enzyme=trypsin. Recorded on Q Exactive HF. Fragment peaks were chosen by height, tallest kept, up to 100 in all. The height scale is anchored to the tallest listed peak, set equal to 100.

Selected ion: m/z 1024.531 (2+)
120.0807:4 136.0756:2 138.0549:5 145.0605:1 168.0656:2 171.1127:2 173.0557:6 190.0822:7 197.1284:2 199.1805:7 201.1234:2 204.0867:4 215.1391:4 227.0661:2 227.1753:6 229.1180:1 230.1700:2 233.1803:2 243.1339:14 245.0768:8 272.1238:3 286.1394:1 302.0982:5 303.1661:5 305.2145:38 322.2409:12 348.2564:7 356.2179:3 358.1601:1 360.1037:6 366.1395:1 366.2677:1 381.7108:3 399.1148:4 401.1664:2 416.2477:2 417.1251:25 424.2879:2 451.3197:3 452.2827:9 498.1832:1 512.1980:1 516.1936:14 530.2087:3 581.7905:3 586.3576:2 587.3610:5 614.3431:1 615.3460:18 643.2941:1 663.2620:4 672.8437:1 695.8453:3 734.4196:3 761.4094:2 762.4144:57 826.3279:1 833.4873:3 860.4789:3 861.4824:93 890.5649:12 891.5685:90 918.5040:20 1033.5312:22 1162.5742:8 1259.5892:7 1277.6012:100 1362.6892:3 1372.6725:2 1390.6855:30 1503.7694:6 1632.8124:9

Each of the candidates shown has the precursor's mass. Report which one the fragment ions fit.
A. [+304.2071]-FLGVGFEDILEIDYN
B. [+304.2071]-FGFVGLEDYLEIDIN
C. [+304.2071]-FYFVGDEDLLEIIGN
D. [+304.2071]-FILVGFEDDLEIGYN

The peptide is [+304.2071]-FYFVGDEDLLEIIGN (C). The number of matched b and y ions is 1 for A, 1 for B, 14 for C and 1 for D.

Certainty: confident
Annotation: b8 = 1277.60 | b4 = 861.48 | b3 = 762.41 | tag ion = 305.21 | b9 = 1390.69 | int GDED = 417.13 | b6 = 1033.53 | b5 = 918.50 | b2 = 615.35 | int LE = 243.13 | b1 = 452.28 | b11 = 1632.81 | int DE = 245.08 | b7 = 1162.57 | int LL-CO = 199.18 | b8-H2O = 1259.59 | y2 = 190.08 | b10 = 1503.77 | y2-NH3 = 173.06 | int LL = 227.18 | int DED = 360.10 | int GDE = 302.10 | y3 = 303.17 | int LE-CO = 215.14 | immonium F = 120.08 | a4 = 833.49 | int LLE = 356.22 | a3 = 734.42 | int VGD = 272.12 | a9 = 1362.69 | immonium Y = 136.08 | int IG = 171.11 | b9-H2O = 1372.67 | int DL-CO = 201.12 | int DE-H2O = 227.07 | int VGDE = 401.17 | a1 = 424.29 | y4 = 416.25 | int DL = 229.12 | int EDL = 358.16 | y3-NH3 = 286.14